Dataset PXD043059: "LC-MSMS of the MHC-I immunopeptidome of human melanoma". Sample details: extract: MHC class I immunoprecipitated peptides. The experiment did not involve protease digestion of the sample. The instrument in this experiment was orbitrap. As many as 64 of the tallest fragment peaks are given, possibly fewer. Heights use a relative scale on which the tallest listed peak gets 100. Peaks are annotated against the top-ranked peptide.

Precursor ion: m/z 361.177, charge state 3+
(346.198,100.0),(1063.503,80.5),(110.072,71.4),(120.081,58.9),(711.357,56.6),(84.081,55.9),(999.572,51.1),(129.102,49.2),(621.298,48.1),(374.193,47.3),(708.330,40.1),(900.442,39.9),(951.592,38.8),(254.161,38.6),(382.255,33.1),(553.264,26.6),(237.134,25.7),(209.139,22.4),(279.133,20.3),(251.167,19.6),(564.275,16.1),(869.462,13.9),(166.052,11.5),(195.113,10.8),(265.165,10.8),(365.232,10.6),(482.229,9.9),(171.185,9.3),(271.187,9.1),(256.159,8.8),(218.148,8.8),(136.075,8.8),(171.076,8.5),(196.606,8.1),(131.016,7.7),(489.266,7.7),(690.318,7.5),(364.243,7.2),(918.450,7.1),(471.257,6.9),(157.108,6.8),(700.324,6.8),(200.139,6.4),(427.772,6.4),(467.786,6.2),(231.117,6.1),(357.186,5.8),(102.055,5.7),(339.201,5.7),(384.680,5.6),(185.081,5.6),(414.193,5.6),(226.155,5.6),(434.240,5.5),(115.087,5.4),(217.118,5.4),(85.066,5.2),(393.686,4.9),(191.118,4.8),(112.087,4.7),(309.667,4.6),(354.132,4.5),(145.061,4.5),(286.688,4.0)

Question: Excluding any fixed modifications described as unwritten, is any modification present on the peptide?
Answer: The answer is no.

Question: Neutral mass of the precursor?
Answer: 1080.509 Da. Working: subtract the proton mass 1.00728 from the m/z, then multiply by 3.

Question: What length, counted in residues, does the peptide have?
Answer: Residue count: 9.

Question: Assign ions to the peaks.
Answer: y2 at 279.133, y4 at 564.275, y5 at 621.298, y6 at 708.330, b2 at 237.134, b3 at 374.193, b4(2+) at 231.117, b8 at 900.442, y6-H2O at 690.318, y7-H2O(2+) at 414.193, b7-NH3(2+) at 393.686, a2 at 209.139, a3 at 346.198, imm E at 102.055, imm H at 110.072, imm R-NH3 at 112.087, imm Y at 136.075

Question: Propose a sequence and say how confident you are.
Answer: HVHSGERPY - 0.99
Probable co-eluting peptide: RPKFAKTSM[+15.9949] (3+, m/z 361.20): y1 at 166.052, b2 at 254.161, y3 at 354.132, b3 at 382.255, y4 at 482.229, y5 at 553.264